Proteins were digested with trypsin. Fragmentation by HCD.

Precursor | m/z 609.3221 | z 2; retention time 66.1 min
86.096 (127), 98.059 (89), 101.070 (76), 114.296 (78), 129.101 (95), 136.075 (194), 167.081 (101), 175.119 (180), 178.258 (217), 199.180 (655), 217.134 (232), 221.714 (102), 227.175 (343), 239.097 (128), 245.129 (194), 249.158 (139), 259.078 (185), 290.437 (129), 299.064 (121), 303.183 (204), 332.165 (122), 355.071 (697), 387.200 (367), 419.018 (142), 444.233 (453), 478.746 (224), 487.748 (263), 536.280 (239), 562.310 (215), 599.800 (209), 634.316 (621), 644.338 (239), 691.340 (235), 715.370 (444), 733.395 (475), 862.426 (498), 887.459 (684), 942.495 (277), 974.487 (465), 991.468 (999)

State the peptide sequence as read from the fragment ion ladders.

Precursor m/z 609.3221, charge 2+, neutral mass 1216.630 Da.

From a start of water plus a proton (19.018), the y ions read from the C-terminal end:
y1 175.119: +156.101 = R
y2 303.183: +128.064 = Q
y 634.316: +331.133 = an open gap
y 733.395: +99.079 = V
y 862.426: +129.031 = E
y 991.468: +129.042 = E
Last y -> MH+ (whole peptide): 226.17 = tentatively L/I + L/I

From these steps alone: [226.17]EEV[331.133]QR.

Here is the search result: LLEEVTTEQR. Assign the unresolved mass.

226.17 = LL (calculated 226.168)
331.133 = TTE (calculated 331.138)
The peptide's calculated mass is 1216.630 Da.

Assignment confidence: very strong
Peaks accounted for: 86.096: imm L/I, 101.070: imm Q, 175.119: y1, 199.180: a2, 227.175: b2, 303.183: y2, 634.316: y5, 715.370: y6-H2O, 733.395: y6, 862.426: y7, 991.468: y8